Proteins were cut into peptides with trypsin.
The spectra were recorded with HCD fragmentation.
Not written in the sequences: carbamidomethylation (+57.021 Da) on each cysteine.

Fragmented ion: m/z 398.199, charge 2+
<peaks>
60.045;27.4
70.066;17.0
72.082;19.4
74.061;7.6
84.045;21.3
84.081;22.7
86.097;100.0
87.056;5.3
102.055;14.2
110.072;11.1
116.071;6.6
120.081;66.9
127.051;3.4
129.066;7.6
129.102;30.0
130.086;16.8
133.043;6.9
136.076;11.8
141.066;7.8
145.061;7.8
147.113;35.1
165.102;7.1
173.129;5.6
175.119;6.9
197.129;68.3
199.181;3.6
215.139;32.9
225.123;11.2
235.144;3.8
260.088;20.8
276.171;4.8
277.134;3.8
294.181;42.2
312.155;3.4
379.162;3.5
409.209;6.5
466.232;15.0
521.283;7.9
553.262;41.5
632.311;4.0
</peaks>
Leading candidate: ELSGDFK (confidence 0.99)
Modified residues: none | Molecular formula: C35H54N8O13 | Monoisotopic mass: 794.3810 Da | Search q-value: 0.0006 | Observed mass: 794.383 Da | Order taken from the database: E1-L2
Ions assigned: imm. S at 60.045, imm. E-H2O at 84.045, imm. K-NH3 at 84.081, imm. L/I at 86.097, a1 at 102.055, imm. F at 120.081, int(SG-H2O) at 127.051, y1-H2O at 129.102, y1-NH3 at 130.086, int(SG) at 145.061, y1 at 147.113, a2 at 215.139, b2-H2O at 225.123, int(SGD) at 260.088, y2-H2O at 276.171, y5++ at 277.134, y2 at 294.181, b3-H2O at 312.155, y3 at 409.209, y4 at 466.232, y5 at 553.262